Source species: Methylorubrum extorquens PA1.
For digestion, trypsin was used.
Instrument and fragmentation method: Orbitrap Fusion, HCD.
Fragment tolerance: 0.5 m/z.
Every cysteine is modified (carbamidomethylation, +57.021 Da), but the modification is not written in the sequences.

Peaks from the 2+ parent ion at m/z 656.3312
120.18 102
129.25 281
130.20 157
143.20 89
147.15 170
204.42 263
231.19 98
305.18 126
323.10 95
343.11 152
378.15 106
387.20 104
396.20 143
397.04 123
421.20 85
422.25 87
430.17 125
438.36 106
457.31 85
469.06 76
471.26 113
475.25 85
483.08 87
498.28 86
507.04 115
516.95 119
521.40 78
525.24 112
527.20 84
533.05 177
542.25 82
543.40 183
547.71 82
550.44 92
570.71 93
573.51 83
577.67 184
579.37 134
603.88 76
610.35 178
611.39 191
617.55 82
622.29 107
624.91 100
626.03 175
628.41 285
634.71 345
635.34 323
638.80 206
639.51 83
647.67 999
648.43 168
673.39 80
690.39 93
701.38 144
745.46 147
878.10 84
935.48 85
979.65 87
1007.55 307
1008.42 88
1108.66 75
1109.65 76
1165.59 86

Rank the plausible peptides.
RADAYLTSETGK - confident

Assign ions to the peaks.
129.25 [a(1)], 147.15 [y(1)], 204.42 [y(2)], 305.18 [y(3)], 343.11 [b(3)], 396.20 [b(4)-H2O], 521.40 [y(5)], 622.29 [y(6)], 647.67 [precursor-H2O++], 673.39 [b(6)-NH3], 690.39 [b(6)], 1007.55 [b(9)], 1008.42 [b(9) isotope], 1108.66 [b(10)], 1165.59 [b(11)]

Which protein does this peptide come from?
Apolipoprotein A1/A4/E (KEC54_25680, A0AAX3WDI4), residues 2775 to 2786 (other genes whose proteins hold it: 1).